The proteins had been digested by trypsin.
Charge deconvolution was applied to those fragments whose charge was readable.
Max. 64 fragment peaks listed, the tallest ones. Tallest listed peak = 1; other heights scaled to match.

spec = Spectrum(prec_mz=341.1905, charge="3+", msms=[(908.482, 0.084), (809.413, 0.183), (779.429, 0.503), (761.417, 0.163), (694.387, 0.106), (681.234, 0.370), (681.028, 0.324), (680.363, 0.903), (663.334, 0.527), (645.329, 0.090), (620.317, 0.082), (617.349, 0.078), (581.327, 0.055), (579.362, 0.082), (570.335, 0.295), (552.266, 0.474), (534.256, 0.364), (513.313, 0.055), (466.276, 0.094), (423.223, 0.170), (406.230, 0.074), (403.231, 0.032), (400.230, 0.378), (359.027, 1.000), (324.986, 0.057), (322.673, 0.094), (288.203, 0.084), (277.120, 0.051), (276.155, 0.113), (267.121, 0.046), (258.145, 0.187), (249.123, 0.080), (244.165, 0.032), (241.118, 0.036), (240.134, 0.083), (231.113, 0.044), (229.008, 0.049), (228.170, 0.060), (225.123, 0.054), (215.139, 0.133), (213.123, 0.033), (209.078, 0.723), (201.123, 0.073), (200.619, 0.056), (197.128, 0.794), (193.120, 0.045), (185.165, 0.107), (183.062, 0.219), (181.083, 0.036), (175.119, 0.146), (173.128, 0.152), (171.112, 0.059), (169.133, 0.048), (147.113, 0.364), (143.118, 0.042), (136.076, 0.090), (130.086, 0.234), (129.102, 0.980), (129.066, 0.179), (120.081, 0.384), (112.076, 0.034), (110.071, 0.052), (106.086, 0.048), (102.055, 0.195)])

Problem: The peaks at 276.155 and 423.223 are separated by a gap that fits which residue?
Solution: The difference is 147.068, which corresponds to phenylalanine (F), residue mass 147.068.

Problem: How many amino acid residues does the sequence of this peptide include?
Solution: 8 residues long.

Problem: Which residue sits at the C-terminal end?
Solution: It is lysine (K).

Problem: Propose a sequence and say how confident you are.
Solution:
1) EIVKEFEK (confidence 99%)

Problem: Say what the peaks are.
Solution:
- 129.102: y1-H2O
- 680.363: y5
- 663.334: y5-NH3
- 779.429: y6
- 552.266: y4
- 120.081: Imm-F
- 147.113: y1
- 534.256: y4-H2O
- 130.086: y1-NH3
- 102.055: a1
- 258.145: y2-H2O
- 423.223: y3
- 761.417: y6-H2O
- 215.139: a2
- 276.155: y2
- 581.327: b5-H2O
- 225.123: b2-H2O

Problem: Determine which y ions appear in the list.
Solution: y1, y2, y3, y4, y5 and y6.

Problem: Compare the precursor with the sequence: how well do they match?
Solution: Calculation gives m/z 341.1903, hence an error of +0.5 ppm.

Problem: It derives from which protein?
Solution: ATP synthase delta chain, chloroplastic (ATPD, P32980, Nicotiana tabacum), residues 151 to 158 (not unique: other genes encoding it, 1).

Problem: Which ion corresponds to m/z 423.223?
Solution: Ion y3 is the peak at m/z 423.223: the last 3 residues (FEK), charge 1+.